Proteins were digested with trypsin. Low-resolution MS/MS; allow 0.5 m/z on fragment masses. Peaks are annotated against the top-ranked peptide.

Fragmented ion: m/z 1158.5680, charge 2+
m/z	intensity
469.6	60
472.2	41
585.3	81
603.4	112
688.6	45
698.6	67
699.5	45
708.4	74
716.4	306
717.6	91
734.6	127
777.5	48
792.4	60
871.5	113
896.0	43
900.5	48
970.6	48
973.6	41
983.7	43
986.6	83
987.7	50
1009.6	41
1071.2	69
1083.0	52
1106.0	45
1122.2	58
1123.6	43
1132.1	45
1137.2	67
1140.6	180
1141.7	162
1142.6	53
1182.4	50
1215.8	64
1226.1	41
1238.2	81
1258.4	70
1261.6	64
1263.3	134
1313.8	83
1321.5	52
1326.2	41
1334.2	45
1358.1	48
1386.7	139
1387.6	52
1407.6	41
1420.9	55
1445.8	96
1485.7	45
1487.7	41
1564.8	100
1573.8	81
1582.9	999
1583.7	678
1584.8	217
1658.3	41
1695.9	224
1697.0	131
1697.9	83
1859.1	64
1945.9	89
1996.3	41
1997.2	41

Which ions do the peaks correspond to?
603.4 b6-H2O, 708.4 y7, 716.4 b7-H2O, 717.6 b7-H2O iso1, 734.6 b7 or y14-H2O(2+), 871.5 y8, 973.6 y18(2+), 986.6 y9, 987.7 y9 iso1, 1140.6 b11-H2O or y11-H2O, 1215.8 b12, 1386.7 y13, 1387.6 y13 iso1, 1445.8 b14, 1485.7 y14, 1564.8 y15-H2O, 1582.9 y15, 1583.7 y15 iso1, 1695.9 y16, 1697.0 y16 iso1, 1859.1 y17, 1945.9 y18

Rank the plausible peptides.
GTVLSYLPVEVGDDYGTQTSSK
Est. probability: 99%

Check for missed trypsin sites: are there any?
There are none.